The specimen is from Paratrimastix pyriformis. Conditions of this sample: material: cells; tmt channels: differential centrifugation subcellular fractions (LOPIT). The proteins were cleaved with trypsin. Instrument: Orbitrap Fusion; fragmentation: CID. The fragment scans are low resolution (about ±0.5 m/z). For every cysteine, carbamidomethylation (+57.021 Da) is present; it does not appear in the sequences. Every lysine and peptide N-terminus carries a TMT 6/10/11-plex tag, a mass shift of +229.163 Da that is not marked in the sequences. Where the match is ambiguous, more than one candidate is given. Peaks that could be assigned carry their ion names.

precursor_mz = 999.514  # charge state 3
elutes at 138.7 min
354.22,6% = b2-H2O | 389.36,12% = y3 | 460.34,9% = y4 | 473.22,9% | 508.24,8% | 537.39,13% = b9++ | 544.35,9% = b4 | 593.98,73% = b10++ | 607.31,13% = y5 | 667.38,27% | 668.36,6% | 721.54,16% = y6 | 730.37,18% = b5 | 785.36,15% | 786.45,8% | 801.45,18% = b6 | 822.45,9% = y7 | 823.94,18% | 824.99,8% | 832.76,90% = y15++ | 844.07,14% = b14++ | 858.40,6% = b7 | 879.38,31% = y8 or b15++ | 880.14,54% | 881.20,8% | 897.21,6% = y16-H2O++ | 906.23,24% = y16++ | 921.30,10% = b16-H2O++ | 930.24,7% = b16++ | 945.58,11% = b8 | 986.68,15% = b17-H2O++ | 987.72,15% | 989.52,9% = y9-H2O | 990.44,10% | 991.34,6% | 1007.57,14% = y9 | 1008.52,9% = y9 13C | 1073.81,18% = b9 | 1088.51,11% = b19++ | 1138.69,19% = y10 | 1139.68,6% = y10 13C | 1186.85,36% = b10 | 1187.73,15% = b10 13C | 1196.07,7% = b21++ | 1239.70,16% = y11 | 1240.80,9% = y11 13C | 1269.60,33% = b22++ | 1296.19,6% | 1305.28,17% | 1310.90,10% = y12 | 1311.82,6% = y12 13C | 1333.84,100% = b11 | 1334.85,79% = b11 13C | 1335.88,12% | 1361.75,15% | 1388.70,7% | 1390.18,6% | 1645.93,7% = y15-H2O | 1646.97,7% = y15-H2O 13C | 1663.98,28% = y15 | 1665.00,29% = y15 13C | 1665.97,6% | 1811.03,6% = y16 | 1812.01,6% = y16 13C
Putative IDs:
1) AATAWAGSQLFPQQATMQGTNFALTR: 0.99
Modifications: only the fixed ones; Molecular formula: C130[13C]4H207N36[15N]O39S; Monoisotopic mass: 2995.5177 Da; Precursor neutral mass: 2995.520 Da; Stretches of unproven order: A1-A4, P12-Q14, Q18-G19, L24-R26